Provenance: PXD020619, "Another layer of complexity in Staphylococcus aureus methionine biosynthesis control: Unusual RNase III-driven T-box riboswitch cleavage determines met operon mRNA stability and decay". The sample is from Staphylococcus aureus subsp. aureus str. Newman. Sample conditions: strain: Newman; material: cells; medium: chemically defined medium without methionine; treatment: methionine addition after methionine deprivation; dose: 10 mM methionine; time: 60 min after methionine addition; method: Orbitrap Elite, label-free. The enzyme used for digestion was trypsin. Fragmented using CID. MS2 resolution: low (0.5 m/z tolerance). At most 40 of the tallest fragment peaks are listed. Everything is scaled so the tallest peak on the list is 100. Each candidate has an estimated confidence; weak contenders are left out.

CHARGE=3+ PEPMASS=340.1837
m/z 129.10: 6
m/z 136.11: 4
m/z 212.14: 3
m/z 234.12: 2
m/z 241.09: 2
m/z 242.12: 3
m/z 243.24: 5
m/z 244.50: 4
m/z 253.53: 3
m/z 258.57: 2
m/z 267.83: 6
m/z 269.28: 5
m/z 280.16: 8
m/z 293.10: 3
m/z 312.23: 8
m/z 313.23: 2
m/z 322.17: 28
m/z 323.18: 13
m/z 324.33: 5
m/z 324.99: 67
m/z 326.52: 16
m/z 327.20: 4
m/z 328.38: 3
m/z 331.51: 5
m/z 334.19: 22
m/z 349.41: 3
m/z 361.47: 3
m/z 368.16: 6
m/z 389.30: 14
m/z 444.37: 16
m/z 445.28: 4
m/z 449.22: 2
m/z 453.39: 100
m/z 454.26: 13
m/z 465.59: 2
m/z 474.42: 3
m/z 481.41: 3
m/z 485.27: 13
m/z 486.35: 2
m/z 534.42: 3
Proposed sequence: IKYEYFR
Reliability: probable, 95%
Lower-ranked matches: none in contention
Calculated mass: 1017.5284 Da
Precursor mass error: +0.9 ppm
Fragment assignments:
immonium Y: 136.11
b_2: 242.12
y_2: 322.17
p-H2O+++: 334.19
y_5++: 389.30
y_6-H2O++: 444.37
y_6++: 453.39
y_3: 485.27
y_3 isotope: 486.35
b_4: 534.42